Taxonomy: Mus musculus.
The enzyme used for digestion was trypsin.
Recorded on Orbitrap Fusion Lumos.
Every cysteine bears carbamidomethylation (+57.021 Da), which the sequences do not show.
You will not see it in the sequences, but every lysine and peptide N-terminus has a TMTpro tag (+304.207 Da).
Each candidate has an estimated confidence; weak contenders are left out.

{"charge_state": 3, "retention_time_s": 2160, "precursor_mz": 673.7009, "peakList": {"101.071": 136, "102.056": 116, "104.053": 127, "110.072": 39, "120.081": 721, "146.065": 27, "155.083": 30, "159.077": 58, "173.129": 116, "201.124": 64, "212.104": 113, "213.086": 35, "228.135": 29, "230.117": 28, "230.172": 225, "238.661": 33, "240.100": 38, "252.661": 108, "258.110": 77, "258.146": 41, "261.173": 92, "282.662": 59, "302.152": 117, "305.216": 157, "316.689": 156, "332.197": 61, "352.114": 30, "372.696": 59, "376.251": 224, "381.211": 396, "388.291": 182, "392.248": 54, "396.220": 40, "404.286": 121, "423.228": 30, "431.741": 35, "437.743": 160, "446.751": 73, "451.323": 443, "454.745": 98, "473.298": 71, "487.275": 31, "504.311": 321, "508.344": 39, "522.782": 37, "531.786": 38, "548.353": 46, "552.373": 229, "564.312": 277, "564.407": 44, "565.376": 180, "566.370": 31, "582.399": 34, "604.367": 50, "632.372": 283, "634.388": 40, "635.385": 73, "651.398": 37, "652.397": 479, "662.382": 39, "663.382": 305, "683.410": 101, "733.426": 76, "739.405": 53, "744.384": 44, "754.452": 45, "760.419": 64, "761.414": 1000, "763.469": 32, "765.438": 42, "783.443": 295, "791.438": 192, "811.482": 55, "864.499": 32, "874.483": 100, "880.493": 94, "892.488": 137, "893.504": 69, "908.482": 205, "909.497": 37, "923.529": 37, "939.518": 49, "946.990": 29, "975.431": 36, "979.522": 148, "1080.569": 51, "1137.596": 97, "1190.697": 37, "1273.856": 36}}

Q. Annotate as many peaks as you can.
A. 451.323: y1 +K | 652.397: y3 +SN | 783.443: y4 +M | 376.251: b1 +A | 504.311: b2 +Q | 632.372: b3 +Q | 761.414: b4 +E | 908.482: b5 +F | 979.522: b6 +A | 1080.569: b7 +T | 1137.596: b8 +G | 634.388: y3-H2O | 864.499: y5-H2O | 744.384: b4-NH3 | 880.493: a5 | 159.077: TG internal | 240.100: QE-H2O internal | 258.110: QE internal | 258.146: TGV internal | 101.071: Imm-Q | 102.056: Imm-E | 104.053: Imm-M | 120.081: Imm-F | 305.216: cleaved tag

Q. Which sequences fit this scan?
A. AQQEFATGVMSNK
Estimated confidence: confident

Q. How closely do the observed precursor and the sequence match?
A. From the calculated m/z, 673.6990, an error of +2.8 ppm follows.

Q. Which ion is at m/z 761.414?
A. m/z: 761.414 | Ion: b4 | Description: the first 4 residues (AQQE), charge 1+